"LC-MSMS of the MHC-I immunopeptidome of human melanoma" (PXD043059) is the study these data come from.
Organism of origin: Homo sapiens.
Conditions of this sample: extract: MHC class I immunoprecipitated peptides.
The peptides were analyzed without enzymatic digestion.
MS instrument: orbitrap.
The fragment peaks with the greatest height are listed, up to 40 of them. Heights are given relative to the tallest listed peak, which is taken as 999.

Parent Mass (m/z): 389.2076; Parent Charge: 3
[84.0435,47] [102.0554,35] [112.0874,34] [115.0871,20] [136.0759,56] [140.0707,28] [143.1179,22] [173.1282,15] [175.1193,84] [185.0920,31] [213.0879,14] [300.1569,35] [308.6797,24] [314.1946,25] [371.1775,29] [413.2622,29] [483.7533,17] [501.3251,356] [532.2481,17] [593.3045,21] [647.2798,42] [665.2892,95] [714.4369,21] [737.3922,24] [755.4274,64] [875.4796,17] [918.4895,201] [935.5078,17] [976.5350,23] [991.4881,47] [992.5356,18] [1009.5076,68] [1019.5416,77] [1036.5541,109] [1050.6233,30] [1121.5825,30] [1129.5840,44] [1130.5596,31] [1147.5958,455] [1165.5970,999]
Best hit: ETYRDAVRR
Confidence in the match: confident, 99%
Also possible: -
Modifications: none; Formula: C48H80N18O16; Error: +0.9 ppm; Backbone bonds with an ion: 5 of 8; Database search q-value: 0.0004; From protein: RNA-binding protein 6 (RBM6, P78332); Residues: 1105-1113; Species: Homo sapiens; Residues the ladder does not order: Y3-R4, A6-R8
Ions assigned:
| m/z | ion |
|---|---|
| 84.0435 | imm. E-H2O |
| 102.0554 | a(1) |
| 112.0874 | imm. R-NH3 |
| 136.0759 | imm. Y |
| 175.1193 | y(1) |
| 213.0879 | b(2)-H2O |
| 308.6797 | y(5)^2 |
| 314.1946 | y(2)-NH3 |
| 413.2622 | y(3)-NH3 |
| 501.3251 | y(4) |
| 532.2481 | b(4)-H2O |
| 647.2798 | b(5)-H2O |
| 665.2892 | b(5) |
| 755.4274 | y(6)-NH3 |
| 918.4895 | y(7)-NH3 |
| 935.5078 | y(7) |
| 991.4881 | b(8) |
| 1019.5416 | y(8)-NH3 |
| 1036.5541 | y(8) |